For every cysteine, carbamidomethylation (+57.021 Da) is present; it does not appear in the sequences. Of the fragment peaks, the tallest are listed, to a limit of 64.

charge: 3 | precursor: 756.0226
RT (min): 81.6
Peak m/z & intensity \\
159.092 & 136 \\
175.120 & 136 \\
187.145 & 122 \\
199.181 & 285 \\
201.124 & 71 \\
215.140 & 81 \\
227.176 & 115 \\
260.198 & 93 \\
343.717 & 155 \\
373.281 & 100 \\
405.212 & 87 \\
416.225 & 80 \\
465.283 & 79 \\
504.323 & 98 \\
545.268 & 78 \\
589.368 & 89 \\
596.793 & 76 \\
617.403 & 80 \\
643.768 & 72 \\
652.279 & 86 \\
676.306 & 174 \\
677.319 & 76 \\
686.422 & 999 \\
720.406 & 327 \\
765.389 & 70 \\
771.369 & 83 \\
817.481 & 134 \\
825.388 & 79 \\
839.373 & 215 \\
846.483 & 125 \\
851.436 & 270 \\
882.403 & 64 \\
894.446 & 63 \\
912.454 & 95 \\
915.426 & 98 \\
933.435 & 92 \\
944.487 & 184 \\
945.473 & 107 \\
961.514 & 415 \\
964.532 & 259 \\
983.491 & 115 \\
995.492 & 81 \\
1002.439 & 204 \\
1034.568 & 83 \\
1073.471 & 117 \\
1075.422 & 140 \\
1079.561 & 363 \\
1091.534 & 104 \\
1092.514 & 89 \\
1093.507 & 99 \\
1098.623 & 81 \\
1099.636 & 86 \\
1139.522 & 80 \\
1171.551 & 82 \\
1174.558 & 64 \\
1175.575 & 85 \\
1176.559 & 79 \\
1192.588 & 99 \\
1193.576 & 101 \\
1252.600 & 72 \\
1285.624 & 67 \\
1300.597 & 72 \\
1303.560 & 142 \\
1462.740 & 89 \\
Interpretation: YTLQYTYPYAYYMESGPR - 0.90
Chemical formula: C107H144N22O31S
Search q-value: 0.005
Protein's organism: Homo sapiens
Stretches of unproven order: Y1-Y7, P8-Y9, S15-P17
Interpreted peaks:
y_1: 175.120
y_4: 416.225
y_5: 545.268
y_6: 676.306
y_7: 839.373
b_7-H2O: 915.426
b_7: 933.435
y_8: 1002.439
y_9: 1073.471

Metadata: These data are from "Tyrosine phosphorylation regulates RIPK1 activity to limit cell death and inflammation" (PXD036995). Taxonomy: Homo sapiens. Sample details: strain: HEK293T; material: cells; genotype: overexpression of Flag-tagged human RIPK1; treatment: anti-Flag pull-down of Flag-RIPK1; extract: anti-Flag immunoprecipitate, in-gel tryptic digest. The proteins were cleaved with trypsin. For these measurements the instrument was Orbitrap Fusion and fragmentation was done by HCD.